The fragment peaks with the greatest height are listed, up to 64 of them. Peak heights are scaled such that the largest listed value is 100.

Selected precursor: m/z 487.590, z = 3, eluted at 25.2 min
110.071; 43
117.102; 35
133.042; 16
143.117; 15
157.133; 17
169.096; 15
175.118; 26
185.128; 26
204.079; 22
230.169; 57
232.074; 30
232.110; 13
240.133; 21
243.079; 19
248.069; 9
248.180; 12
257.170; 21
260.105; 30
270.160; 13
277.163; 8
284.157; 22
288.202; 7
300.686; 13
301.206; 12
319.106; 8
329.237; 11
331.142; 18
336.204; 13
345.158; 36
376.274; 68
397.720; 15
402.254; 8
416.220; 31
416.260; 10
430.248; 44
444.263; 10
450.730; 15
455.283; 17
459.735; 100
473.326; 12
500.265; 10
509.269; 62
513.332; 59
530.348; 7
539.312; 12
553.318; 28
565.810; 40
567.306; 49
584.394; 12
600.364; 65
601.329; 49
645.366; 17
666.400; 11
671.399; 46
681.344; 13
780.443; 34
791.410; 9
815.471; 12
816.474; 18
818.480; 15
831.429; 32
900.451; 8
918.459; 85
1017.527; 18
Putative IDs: {"VC(cam)ALVSC(cam)ASHK(tmt)": 0.99}
Modified residues: carbamidomethylation on C2, carbamidomethylation on C7 and a TMT 6/10/11-plex tag on K11
Calculated monoisotopic mass: 1459.7478 Da
Intensity explained: 66%
Bonds covered: 10 of 10
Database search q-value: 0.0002
Protein: NADP-dependent oxidoreductase domain-containing protein (AKR1B1, A0ABI7WVV4)
Residues: 298-308
Observed mass: 1459.748 Da
Peak identities:
376.274 y(1)
513.332 y(2)
257.170 y(2)++
600.364 y(3)
300.686 y(3)++
671.399 y(4)
336.204 y(4)++
831.429 y(5)
416.220 y(5)++
918.459 y(6)
459.735 y(6)++
1017.527 y(7)
509.269 y(7)++
565.810 y(8)++
601.329 y(9)++
681.344 y(10)++
260.105 b(2)
331.142 b(3)
900.451 y(6)-H2O
450.730 y(6)-H2O++
500.265 y(7)-H2O++
232.110 a(2)
157.133 AL-CO internal
185.128 AL internal
204.079 C(cam)A-CO internal
232.074 C(cam)A internal
248.069 SC(cam) internal
319.106 SC(cam)A internal
345.158 C(cam)AL internal
110.071 imm(H)
133.042 imm(C(cam))
230.169 tag ion

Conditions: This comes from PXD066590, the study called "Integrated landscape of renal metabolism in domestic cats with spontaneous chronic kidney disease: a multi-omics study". Derived from Felis catus. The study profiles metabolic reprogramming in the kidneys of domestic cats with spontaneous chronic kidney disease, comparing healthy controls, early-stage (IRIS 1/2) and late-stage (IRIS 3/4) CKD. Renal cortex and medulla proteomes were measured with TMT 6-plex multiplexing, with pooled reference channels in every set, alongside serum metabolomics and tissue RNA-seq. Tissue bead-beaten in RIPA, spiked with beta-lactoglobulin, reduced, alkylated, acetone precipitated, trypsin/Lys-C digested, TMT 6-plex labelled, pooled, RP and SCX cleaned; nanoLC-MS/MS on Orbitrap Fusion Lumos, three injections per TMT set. Recorded for this sample: material: kidney cortex. The peptides result from digestion with trypsin. Run on Orbitrap Fusion Lumos.